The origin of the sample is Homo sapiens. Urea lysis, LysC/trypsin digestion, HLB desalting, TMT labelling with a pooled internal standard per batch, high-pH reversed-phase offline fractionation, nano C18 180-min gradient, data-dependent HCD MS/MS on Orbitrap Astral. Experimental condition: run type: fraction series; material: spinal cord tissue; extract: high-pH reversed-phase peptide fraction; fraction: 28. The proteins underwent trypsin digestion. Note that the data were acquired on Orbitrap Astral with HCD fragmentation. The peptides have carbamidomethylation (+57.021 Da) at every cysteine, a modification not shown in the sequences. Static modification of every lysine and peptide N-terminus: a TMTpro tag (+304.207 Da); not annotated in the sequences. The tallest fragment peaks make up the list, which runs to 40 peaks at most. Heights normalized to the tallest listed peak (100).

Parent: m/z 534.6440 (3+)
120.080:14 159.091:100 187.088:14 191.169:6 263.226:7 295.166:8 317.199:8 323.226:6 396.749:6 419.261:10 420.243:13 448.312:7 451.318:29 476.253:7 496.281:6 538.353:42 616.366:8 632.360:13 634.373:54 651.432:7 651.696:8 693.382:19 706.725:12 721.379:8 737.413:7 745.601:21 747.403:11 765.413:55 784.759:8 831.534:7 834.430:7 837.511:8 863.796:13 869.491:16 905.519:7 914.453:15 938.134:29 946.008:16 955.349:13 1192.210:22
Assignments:
451.318 → y1
538.353 → y2
651.432 → y3
837.511 → y4
419.261 → y4++
420.243 → b1
634.373 → b3
765.413 → b4
616.366 → b3-H2O
747.403 → b4-H2O
737.413 → a4
159.091 → W immonium
Assignment: DITMWLSK (prob. 0.99)
Elemental formula: C61[13C]14H122N12[15N]4O19S
Theoretical neutral mass: 1600.9144 Da
Species: Homo sapiens
Observed mass: 1600.910 Da
Residues the ladder does not order: I2-T3